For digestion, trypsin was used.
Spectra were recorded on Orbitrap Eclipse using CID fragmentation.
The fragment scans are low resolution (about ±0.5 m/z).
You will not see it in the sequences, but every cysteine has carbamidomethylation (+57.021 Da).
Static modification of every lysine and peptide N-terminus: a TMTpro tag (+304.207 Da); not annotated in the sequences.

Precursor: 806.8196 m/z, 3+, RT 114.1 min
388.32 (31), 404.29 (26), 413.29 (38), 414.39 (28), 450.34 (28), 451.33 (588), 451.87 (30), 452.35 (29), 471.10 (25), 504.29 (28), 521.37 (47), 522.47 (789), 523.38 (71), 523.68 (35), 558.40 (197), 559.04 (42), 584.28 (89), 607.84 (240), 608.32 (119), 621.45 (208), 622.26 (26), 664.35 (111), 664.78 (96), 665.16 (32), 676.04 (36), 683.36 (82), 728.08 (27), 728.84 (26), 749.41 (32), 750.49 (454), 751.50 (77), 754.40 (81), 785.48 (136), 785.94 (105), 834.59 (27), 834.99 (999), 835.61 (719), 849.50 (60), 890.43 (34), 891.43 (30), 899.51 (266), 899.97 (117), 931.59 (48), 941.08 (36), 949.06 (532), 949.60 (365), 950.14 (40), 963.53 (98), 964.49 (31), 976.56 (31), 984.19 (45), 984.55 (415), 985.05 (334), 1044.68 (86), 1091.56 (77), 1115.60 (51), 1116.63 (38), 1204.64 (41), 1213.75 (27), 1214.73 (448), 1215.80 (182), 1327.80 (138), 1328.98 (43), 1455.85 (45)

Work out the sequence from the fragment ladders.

In neutral form, the 3+ precursor at m/z 806.8196 has a mass of 2417.437 Da.

y ladder, starting at 19.018 for water plus a proton, read from the C-terminus:
y1 451.33: +432.31 = K(+304.21)
y2 522.47: +71.14 = A
y3 621.45: +98.98 = V
y4 750.49: +129.04 = E
y5 849.50: +99.01 = V
y6 963.53: +114.03 = N
y7 1091.56: +128.03 = Q
y8 1204.64: +113.08 = L/I
Beyond the last y ion, up to the whole peptide (MH+): 1213.80 = a gap that this step does not resolve

b series, read from the N-terminus, starting from a proton (1.007):
b1 404.29: +403.28 = V with the terminal +304.21
b(n) 931.59: +527.30 = a gap that this step does not resolve
b(n) 1044.68: +113.09 = L/I
b(n) 1115.60: +70.92 = A
b(n) 1214.73: +99.13 = V
b(n) 1327.80: +113.07 = L/I
b(n) 1455.85: +128.05 = Q

Together the steps give V[527.30]LAVLQNVEVAK, with each open stretch written as its mass. L = Leu or Ile.

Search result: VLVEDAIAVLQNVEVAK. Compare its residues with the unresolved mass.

527.30 Da is LVEDA, whose residues add up to 527.259.
Peptide mass: 2417.439 Da (calculated).

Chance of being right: 0.99
Identified fragments: 451.33 [y1+], 522.47 [y2+], 621.45 [y3+], 750.49 [y4+], 849.50 [y5+], 963.53 [y6+], 1091.56 [y7+], 1204.64 [y8+], 404.29 [b1+], 931.59 [b6+], 1044.68 [b7+], 1115.60 [b8+], 558.40 [b8++], 1214.73 [b9+], 607.84 [b9++], 1327.80 [b10+], 664.35 [b10++], 1455.85 [b11+], 785.48 [b12++], 834.99 [b13++], 899.51 [b14++], 949.06 [b15++], 984.55 [b16++], 504.29 [y2-H2O+], 523.38 [y2+ isotope], 622.26 [y3+ isotope], 751.50 [y4+ isotope], 964.49 [y6+ isotope], 1116.63 [b8+ isotope], 1215.80 [b9+ isotope], 1328.98 [b10+ isotope]